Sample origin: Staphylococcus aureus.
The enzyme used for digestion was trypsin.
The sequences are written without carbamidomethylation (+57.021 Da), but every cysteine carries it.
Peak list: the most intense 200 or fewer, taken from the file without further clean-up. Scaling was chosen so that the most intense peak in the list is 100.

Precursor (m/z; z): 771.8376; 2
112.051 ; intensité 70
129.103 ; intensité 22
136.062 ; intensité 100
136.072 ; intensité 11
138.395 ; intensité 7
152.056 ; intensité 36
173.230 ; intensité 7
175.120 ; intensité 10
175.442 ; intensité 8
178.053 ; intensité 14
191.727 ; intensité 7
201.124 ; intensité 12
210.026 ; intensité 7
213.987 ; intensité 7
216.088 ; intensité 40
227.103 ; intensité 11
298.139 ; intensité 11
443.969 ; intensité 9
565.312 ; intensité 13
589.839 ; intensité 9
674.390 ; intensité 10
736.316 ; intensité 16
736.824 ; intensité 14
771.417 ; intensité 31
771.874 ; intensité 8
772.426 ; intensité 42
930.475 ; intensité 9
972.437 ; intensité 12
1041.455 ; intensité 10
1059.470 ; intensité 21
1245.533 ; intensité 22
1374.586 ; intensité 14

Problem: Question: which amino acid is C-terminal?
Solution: R = arginine.

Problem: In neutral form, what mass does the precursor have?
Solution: Mass (neutral) 1541.661 Da, computed as (m/z − 1.00728) × 2.

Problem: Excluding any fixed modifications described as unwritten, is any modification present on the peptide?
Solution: No modification to report.

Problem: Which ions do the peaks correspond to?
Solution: 175.120 is y1+ | 565.312 is y4+ | 972.437 is y7+ | 1059.470 is y8+ | 1245.533 is y10+ | 1374.586 is y11+ | 736.316 is y12++ | 298.139 is b3+ | 1041.455 is y8-H2O+ | 136.072 is imm. Y | 736.824 is y12++ M+1

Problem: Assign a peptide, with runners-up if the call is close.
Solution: APEGESYEDVYQR
Probability correct: 99%

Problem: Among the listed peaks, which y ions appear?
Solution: y1, y4, y7, y8, y10, y11 and y12.